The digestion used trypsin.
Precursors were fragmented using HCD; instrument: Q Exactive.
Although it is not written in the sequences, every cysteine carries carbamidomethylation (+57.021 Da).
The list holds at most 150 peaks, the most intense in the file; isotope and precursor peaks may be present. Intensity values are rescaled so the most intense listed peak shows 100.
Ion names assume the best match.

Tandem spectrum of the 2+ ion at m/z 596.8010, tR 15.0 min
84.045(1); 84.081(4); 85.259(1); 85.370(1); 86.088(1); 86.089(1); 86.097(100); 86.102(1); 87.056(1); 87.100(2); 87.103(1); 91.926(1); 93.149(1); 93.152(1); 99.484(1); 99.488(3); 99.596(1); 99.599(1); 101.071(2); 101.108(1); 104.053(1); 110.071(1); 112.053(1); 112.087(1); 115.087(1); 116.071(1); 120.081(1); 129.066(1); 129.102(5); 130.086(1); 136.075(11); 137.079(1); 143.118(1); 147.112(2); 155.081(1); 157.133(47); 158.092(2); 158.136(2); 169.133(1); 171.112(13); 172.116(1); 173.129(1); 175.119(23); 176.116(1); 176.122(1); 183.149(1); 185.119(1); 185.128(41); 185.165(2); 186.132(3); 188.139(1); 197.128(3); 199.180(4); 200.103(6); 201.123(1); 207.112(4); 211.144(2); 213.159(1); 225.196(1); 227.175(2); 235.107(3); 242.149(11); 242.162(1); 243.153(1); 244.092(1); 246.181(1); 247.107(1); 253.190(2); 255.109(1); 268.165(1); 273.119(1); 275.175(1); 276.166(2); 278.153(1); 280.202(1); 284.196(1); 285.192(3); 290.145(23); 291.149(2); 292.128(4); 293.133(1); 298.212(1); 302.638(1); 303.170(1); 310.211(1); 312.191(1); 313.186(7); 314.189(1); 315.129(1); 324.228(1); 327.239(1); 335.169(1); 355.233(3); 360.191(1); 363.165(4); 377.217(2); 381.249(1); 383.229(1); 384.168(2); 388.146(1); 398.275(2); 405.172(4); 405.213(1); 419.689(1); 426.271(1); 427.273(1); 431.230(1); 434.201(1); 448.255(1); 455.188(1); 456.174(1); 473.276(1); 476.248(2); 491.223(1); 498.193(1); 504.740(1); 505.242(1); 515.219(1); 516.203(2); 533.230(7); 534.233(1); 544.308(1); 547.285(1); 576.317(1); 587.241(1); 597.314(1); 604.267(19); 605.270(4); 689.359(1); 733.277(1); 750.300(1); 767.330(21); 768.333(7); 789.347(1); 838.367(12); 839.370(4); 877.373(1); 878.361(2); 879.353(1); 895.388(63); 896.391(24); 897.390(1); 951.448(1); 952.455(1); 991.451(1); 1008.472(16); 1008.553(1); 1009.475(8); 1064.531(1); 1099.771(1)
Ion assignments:
y1+ +R	175.119
y2+ +D	290.145
y3+ +D	405.172
y4+ +Q	533.230
y5+ +A	604.267
y5++	302.638
y6+ +Y	767.330
y6++	384.168
y7+ +A	838.367
y7++	419.689
y8+ +G	895.388
y9+ +I	1008.472
y9++	504.740
b2+ +AL	185.128
b3+ +I	298.212
b4+ +G	355.233
b5+ +A	426.271
y1-NH3+	158.092
y2-NH3+	273.119
y3-NH3+	388.146
y4-H2O+	515.219
y4-NH3+	516.203
y5-NH3+	587.241
y6-NH3+	750.300
y8-H2O+	877.373
y8-NH3+	878.361
y9-NH3+	991.451
b3-H2O+	280.202
a2+	157.133
a4+	327.239
a5+	398.275
int. GA	129.066
int. IG-CO	143.118
int. IG	171.112
int. LI-CO	199.180
int. AQ	200.103
int. AY-CO	207.112
int. LI	227.175
int. AY	235.107
int. IGA	242.149
int. QD	244.092
int. LIG	284.196
int. GAY	292.128
int. AQD	315.129
int. YAQ	363.165
int. IGAY	405.213
int. AYAQ	434.201
immonium Q-NH3	84.045
immonium L/I	86.097
immonium Q	101.071
immonium R-NH3	112.087
immonium Y	136.075
immonium L/I isotope	87.100
immonium Y isotope	137.079
a2+ isotope	158.136
int. IG isotope	172.116
y1+ isotope	176.122
b2+ isotope	186.132
int. IGA isotope	243.153
y2+ isotope	291.149
int. GAY isotope	293.133
b5+ isotope	427.273
y9++ isotope	505.242
y4+ isotope	534.233
y5+ isotope	605.270
y6+ isotope	768.333
y7+ isotope	839.370
y8+ isotope	896.391
y8+ 2nd isotope	897.390
y9+ isotope	1009.475
Proposed peptide: ALIGAYAQDDR 99%
Monoisotopic mass: 1191.5884 Da
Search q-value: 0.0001
Source protein: M18 family aminopeptidase (lap, B5Y7J5)
Position in protein: 249-259
Protein's organism: Coprothermobacter proteolyticus
Observed mass: 1191.587 Da
Residues whose order the peaks leave open: A1-L2